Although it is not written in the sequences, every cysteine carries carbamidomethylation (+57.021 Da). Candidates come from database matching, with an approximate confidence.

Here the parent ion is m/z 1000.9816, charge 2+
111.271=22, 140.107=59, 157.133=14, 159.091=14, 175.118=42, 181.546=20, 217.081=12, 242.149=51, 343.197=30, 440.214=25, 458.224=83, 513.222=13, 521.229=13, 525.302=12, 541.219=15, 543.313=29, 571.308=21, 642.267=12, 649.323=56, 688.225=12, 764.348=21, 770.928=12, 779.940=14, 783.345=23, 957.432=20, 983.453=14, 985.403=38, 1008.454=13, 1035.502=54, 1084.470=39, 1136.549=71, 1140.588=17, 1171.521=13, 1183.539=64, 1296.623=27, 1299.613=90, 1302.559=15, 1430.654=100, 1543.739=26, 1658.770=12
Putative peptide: K[Propionyl]GTDIMYTGTLDCWRK, probability 90%
Chemical formula: C87H137N23O27S2; Precursor error: -0.5 ppm; Intensity explained: 57%; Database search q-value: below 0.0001; Protein: ADP/ATP translocase 2 (SLC25A5, P05141); Species: Homo sapiens; Precursor neutral mass: 1999.949 Da; Residues the ladder does not order: K1-G2, G9-L11, C13-K16
Peak annotations: a1 (157.133), imm. W (159.091), TD internal (217.081), b2 (242.149), b3 (343.197), b4-H2O (440.214), b4 (458.224), a5 (543.313), b5 (571.308), y4 (649.323), y5 (764.348), y8 (1035.502), y9 (1136.549), y10 (1299.613), y11 (1430.654), y12 (1543.739), y13 (1658.770)

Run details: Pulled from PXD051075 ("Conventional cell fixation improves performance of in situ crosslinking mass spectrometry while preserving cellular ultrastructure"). Species in the dataset: Escherichia coli and Homo sapiens. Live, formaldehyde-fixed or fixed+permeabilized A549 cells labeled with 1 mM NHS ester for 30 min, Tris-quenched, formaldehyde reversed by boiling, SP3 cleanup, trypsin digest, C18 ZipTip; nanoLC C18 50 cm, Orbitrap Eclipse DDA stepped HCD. Proteolytic enzyme: trypsin. Precursors were fragmented using HCD; instrument: Orbitrap Eclipse.